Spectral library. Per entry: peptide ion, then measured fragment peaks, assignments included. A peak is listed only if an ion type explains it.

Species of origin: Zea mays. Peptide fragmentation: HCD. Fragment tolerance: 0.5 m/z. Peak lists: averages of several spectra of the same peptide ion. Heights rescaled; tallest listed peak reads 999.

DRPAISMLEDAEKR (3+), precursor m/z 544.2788
m/z: 175.10; rel: 482; annotation: y1
m/z: 185.16; rel: 143; annotation: b3++
m/z: 252.20; rel: 154; annotation: y4++
m/z: 255.07; rel: 156; annotation: b2-NH3
m/z: 272.11; rel: 179; annotation: b2
m/z: 303.19; rel: 434; annotation: y2
m/z: 309.72; rel: 186; annotation: y5++
m/z: 440.21; rel: 374; annotation: b4
m/z: 503.28; rel: 525; annotation: y4
m/z: 504.27; rel: 189; annotation: y4 isotope
m/z: 506.10; rel: 174; annotation: y13+++
m/z: 525.27; rel: 240; annotation: a5
m/z: 553.27; rel: 379; annotation: b5
m/z: 618.31; rel: 766; annotation: y5
m/z: 619.28; rel: 204; annotation: y5 isotope
m/z: 622.31; rel: 605; annotation: b6-H2O
m/z: 640.32; rel: 917; annotation: b6
m/z: 641.29; rel: 273; annotation: b6 isotope
m/z: 729.35; rel: 197; annotation: y6-H2O or b13++
m/z: 747.32; rel: 999; annotation: y6
m/z: 748.32; rel: 359; annotation: y6 isotope
m/z: 771.35; rel: 982; annotation: b7
m/z: 772.33; rel: 388; annotation: b7 isotope
m/z: 860.44; rel: 517; annotation: y7
m/z: 861.44; rel: 216; annotation: y7 isotope
m/z: 884.41; rel: 206; annotation: b8
Confidence: 99%

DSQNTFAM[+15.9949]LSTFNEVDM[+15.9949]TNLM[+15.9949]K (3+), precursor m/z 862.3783
m/z: 120.16; rel: 999; annotation: immonium F
m/z: 147.12; rel: 314; annotation: y1
m/z: 185.08; rel: 327; annotation: b2-H2O
m/z: 203.05; rel: 298; annotation: b2
m/z: 261.11; rel: 260; annotation: y4++
m/z: 294.12; rel: 532; annotation: y2
m/z: 313.14; rel: 367; annotation: b3-H2O
m/z: 521.20; rel: 339; annotation: y4
m/z: 622.33; rel: 417; annotation: y5
m/z: 675.21; rel: 266; annotation: b6-H2O
m/z: 747.28; rel: 297; annotation: b7-NH3
m/z: 764.26; rel: 242; annotation: b7
m/z: 769.29; rel: 380; annotation: y6
m/z: 884.39; rel: 917; annotation: y7
m/z: 885.37; rel: 395; annotation: y7 isotope
m/z: 893.31; rel: 248; annotation: b8-H2O
m/z: 911.38; rel: 276; annotation: b8 or y15++
m/z: 983.42; rel: 530; annotation: y8
m/z: 984.40; rel: 413; annotation: y8 isotope
m/z: 1112.45; rel: 280; annotation: y9
m/z: 1226.50; rel: 360; annotation: y10
Confidence: 99%

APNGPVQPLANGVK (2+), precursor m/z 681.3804
m/z: 141.12; rel: 297; annotation: a2
m/z: 147.08; rel: 216; annotation: y1
m/z: 169.12; rel: 293; annotation: b2
m/z: 303.23; rel: 119; annotation: y3
m/z: 340.28; rel: 188; annotation: b4
m/z: 417.35; rel: 128; annotation: y4
m/z: 420.29; rel: 189; annotation: b5-NH3
m/z: 488.33; rel: 141; annotation: y5
m/z: 536.36; rel: 104; annotation: b6
m/z: 540.63; rel: 134; annotation: y11++
m/z: 664.46; rel: 181; annotation: b7
m/z: 698.56; rel: 999; annotation: y7
m/z: 826.62; rel: 164; annotation: y8
m/z: 1022.64; rel: 286; annotation: y10
m/z: 1079.73; rel: 291; annotation: y11
m/z: 1193.71; rel: 210; annotation: y12
Confidence: 99%

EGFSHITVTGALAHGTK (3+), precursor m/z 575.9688
m/z: 424.33; rel: 92; annotation: y4-H2O
m/z: 442.33; rel: 322; annotation: y4
m/z: 540.32; rel: 265; annotation: b5-H2O
m/z: 608.44; rel: 121; annotation: y6-H2O
m/z: 626.47; rel: 400; annotation: y6
m/z: 653.41; rel: 268; annotation: y13++ or b6-H2O
m/z: 671.44; rel: 103; annotation: b6
m/z: 697.53; rel: 196; annotation: y7
m/z: 754.50; rel: 999; annotation: y8
m/z: 755.49; rel: 256; annotation: y8 isotope
m/z: 772.46; rel: 140; annotation: b7
m/z: 837.53; rel: 71; annotation: y9-H2O
m/z: 855.57; rel: 454; annotation: y9
m/z: 856.56; rel: 124; annotation: y9 isotope
m/z: 871.52; rel: 80; annotation: b8
m/z: 936.55; rel: 59; annotation: y10-H2O
m/z: 954.61; rel: 102; annotation: y10
m/z: 1011.56; rel: 111; annotation: b10-H2O
m/z: 1055.67; rel: 113; annotation: y11
m/z: 1082.58; rel: 88; annotation: b11-H2O
m/z: 1100.62; rel: 71; annotation: b11
Confidence: 99%